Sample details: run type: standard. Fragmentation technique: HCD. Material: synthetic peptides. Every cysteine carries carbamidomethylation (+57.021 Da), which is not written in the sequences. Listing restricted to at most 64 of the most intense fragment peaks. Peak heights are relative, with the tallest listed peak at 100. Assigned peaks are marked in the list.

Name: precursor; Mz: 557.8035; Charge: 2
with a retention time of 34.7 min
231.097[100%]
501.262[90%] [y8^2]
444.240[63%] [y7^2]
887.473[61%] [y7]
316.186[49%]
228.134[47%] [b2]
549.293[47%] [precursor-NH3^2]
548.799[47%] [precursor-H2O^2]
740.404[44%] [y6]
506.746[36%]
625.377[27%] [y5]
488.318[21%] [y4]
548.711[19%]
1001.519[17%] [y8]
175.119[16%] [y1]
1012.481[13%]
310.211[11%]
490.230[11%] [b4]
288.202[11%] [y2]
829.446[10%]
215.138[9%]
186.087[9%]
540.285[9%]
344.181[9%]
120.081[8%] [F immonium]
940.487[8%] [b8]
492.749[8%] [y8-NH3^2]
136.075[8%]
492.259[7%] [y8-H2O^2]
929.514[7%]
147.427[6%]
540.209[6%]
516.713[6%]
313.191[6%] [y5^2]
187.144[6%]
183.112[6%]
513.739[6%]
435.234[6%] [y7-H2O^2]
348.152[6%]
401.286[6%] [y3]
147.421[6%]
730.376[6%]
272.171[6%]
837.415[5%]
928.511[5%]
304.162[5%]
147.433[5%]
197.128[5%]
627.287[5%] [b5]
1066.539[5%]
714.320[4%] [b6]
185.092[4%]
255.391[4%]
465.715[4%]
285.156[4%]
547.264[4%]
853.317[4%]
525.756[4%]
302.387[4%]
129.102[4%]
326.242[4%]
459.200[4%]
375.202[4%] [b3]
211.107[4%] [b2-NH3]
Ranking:
1) INFDHSLIR	confident
Modifications: none
Calculated monoisotopic mass: 1113.5931 Da
Matched intensity: 57%
Bonds covered: 8 of 8
Observed mass: 1113.592 Da
Order not fixed by the main ion series: none